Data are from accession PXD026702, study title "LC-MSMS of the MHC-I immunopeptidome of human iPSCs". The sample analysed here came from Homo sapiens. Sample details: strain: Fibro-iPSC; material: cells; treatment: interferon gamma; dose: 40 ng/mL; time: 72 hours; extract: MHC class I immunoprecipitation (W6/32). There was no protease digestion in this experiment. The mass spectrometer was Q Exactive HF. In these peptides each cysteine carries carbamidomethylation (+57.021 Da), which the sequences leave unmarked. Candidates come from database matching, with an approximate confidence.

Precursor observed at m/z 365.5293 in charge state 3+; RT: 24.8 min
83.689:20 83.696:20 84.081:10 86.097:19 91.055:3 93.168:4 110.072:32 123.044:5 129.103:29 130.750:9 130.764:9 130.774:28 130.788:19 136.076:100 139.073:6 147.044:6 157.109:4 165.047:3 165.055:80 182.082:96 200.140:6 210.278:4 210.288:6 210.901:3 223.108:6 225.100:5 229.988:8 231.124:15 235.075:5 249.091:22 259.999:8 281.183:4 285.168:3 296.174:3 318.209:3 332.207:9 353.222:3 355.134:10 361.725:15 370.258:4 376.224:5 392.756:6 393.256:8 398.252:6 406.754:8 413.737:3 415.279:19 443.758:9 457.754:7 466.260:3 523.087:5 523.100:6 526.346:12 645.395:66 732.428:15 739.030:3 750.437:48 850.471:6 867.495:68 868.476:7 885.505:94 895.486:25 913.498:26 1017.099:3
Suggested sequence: RQLKHSYY, 99%
Chemical formula: C50H75N15O13 | Calculated mass: 1093.5669 Da | Share of listed intensity explained: 52% | Bond coverage: 6 of 7 | Organism: Homo sapiens | Precursor neutral mass: 1093.566 Da
Fragment annotation: 84.08 [imm(K-NH3)], 86.10 [imm(L/I)], 110.07 [imm(H)], 136.08 [imm(Y)], 182.08 [y1], 225.10 [internal HS], 285.17 [b2], 332.21 [b5²⁺], 370.26 [a3], 398.25 [b3], 526.35 [b4], 645.40 [b5-H2O], 732.43 [b6-H2O], 750.44 [b6], 885.51 [a7], 895.49 [b7-H2O], 913.50 [b7]